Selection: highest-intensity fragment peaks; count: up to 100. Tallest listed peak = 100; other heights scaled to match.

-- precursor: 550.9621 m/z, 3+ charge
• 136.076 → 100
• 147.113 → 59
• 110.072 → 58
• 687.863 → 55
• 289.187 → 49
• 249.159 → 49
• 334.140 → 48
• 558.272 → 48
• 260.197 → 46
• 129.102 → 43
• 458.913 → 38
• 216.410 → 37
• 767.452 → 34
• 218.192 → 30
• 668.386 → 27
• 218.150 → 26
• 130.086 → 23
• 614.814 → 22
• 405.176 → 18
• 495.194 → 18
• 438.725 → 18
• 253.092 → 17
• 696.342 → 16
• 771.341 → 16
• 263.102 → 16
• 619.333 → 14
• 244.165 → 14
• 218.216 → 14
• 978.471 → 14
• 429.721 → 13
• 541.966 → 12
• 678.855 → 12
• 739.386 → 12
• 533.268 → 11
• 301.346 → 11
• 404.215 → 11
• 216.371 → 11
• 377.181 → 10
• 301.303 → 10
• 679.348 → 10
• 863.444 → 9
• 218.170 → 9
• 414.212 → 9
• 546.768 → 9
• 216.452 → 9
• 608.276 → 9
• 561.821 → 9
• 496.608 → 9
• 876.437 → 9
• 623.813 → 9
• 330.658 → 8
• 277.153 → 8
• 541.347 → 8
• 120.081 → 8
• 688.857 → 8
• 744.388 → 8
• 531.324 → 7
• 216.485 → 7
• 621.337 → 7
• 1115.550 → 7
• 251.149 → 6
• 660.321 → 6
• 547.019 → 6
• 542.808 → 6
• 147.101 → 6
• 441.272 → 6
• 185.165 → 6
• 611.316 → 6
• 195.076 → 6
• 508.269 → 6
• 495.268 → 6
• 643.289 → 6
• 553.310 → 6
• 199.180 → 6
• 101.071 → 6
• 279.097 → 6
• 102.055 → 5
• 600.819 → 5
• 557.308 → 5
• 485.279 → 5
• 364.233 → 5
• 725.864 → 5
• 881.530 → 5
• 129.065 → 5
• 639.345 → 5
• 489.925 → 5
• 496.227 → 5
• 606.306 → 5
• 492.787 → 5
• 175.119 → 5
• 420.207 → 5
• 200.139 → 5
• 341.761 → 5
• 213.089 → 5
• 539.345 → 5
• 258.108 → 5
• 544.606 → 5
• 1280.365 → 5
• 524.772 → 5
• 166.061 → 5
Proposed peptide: YLHDNQIVHRDIK (almost certain)
Modifications: none
Monoisotopic mass: 1649.8638 Da
Error: +0.4 ppm
Cleavages seen: 11 of 12
Protein match: Mitogen-activated protein kinase kinase kinase 5 (Map3k5, O35099)
Residues: 800-812
Organism: Mus musculus
Precursor neutral mass: 1649.864 Da
Peak labels:
136.076: Y immonium
147.113: y1
110.072: H immonium
687.863: y11++
249.159: a2
260.197: y2
129.102: y1-H2O
458.913: y11+++
767.452: y6
668.386: y5
130.086: y1-NH3
495.194: internal HDNQ
696.342: b11++
771.341: b6
619.333: y10++
678.855: y11-H2O++
679.348: y11-NH3++
414.212: b3
561.821: y9++
496.608: y12+++
277.153: b2
531.324: y4
643.289: b5
553.310: y9-NH3++
101.071: Q immonium

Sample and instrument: organism=Mus musculus. Conditions of this sample: strain: C57BL/10J; extract: SDS lysate, MED FASP LysC and trypsin digest. Protein digestion was performed with trypsin. How were the spectra acquired? On Q Exactive HF, using HCD.